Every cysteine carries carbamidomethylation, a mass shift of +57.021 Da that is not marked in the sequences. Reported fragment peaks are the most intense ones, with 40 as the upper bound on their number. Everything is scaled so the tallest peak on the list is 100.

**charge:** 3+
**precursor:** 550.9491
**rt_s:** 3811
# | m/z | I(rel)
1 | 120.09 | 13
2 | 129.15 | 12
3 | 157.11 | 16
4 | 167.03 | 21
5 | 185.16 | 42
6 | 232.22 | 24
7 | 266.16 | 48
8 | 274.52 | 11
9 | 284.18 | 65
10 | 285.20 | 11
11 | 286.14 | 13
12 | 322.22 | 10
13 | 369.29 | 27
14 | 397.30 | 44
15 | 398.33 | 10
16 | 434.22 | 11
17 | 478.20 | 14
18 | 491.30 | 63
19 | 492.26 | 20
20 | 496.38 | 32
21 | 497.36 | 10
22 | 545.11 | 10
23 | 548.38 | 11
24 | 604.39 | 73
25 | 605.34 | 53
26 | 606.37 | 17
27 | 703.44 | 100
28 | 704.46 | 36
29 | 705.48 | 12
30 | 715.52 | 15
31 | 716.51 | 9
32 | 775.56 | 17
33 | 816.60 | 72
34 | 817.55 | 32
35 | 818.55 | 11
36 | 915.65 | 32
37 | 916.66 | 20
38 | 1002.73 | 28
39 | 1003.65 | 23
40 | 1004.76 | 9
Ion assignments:
120.09: immonium F
157.11: y1-H2O
322.22: y2
434.22: y3-NH3
545.11: prec-H2O(3+)
548.38: y4
775.56: y7
Best candidate: KLDPQFM[Oxidation]GLGPEFR
Probability correct: 0.90
Formula: C75H115N19O21S; Theoretical neutral mass: 1649.8236 Da; Precursor mass error: +1.2 ppm; Source protein: DNA-directed RNA polymerase II RPB4 (POLR2D, A0A125YT13); Location: 4-17; Species: Toxoplasma gondii; Order taken from the database: K1-M7, G8-G10, P11-E12, F13-R14

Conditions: Source species: Toxoplasma gondii. Digestion: trypsin. MS instrument: Orbitrap Eclipse. Low-resolution MS/MS; allow 0.5 m/z on fragment masses.